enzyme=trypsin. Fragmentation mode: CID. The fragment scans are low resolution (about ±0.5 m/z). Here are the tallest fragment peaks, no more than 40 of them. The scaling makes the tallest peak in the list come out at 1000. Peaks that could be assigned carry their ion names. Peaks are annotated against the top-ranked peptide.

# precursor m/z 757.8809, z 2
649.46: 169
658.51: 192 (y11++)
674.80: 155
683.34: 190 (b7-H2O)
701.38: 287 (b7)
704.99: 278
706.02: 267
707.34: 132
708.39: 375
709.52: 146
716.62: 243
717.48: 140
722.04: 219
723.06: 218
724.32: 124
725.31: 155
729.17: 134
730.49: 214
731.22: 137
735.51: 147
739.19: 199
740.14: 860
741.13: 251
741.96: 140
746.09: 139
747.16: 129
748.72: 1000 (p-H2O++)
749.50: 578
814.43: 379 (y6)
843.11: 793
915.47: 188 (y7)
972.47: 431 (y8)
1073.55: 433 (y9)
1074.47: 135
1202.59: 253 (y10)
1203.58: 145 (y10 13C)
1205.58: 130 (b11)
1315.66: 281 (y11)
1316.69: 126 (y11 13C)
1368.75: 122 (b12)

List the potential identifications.
* AQIETGTPYMLYK (near certain, 99%)